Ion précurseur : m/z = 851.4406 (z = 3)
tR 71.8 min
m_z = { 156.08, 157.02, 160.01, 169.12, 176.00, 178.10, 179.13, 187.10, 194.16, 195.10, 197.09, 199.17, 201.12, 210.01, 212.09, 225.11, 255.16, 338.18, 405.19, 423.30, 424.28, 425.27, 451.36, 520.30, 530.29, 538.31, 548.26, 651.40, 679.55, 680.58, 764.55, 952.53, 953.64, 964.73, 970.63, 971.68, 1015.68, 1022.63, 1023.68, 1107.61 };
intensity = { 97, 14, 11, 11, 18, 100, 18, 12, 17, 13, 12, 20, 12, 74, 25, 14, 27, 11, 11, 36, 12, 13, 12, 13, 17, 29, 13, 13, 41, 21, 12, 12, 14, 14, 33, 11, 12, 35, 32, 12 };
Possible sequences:
1. LLSHSLLVTLAC(+57.02)HHPSDFTPAVH, probability 90%
PTMs: carbamidomethylation on C12 | Monoisotopic mass: 2551.3006 Da | Error: -0.2 ppm | Explained intensity: 41% | Cleavages seen: 10 of 22 | Peptide ends: one end was not made by the enzyme
Fragment ions: y1 156.08, y2 255.16, y4 423.30, y9 970.63, y10 1107.61, b4 451.36, b5 538.31, b6 651.40, b7 764.55, b9 964.73, y4-H2O 405.19, y9-H2O 952.53, b5-H2O 520.30, a2 199.17, y14³⁺ or b10-H2O²⁺ 530.29, y4+i 424.28, y9+i 971.68

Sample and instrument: Proteins were cut into peptides with trypsin. Fragmentation technique: HCD. Fragments were measured at unit resolution, so match them within 0.5 m/z.